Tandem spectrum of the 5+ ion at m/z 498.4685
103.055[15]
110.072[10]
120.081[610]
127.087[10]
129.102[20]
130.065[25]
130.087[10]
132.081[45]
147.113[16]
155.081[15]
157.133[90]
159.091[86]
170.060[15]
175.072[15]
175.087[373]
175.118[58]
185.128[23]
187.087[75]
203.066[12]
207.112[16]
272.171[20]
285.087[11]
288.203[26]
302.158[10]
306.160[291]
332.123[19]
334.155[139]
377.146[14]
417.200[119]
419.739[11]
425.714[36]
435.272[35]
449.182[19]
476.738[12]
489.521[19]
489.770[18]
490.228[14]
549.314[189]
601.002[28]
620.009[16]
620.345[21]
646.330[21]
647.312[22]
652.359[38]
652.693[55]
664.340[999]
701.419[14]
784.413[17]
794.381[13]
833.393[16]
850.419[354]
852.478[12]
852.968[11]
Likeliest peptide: ALDSFPGPPKHWLFGHALEIQK
Match probability: 90%
Elemental formula: C119H174N30O29 | Calculated monoisotopic mass: 2487.3063 Da | Mass error: -0.1 ppm | Matched intensity: 25% | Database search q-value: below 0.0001 | Order taken from the database: A1-L2, D3-F5, P9-G15, A17-Q21
Peak labels:
* 147.11 = y1 +K
* 701.42 = y6
* 419.74 = y7²⁺ +H
* 852.48 = y14²⁺
* 601.00 = y15³⁺ +P
* 620.01 = y16³⁺ +G
* 652.36 = y17³⁺ +P
* 185.13 = b2 +AL
* 129.10 = y1-H2O
* 130.09 = y1-NH3
* 157.13 = a2
* 110.07 = immonium H
* 120.08 = immonium F
* 159.09 = immonium W
* 620.35 = y16³⁺ 13C
* 652.69 = y17³⁺ 13C
Likely co-fragmented peptide: FWDNFLR, charge 2, m/z 499.25; its peaks: y1 175.12, y2 288.20, b2 334.16, y3 435.27, b3 449.18, y4 549.31, y5 664.34, y6 850.42

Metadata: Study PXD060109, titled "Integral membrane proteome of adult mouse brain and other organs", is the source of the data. The sample was obtained from Mus musculus. Recorded for this sample: genotype: wild type; material: kidney; extract: integral membrane fraction (carbonate-extracted); time: adult. Proteins were cut into peptides with trypsin.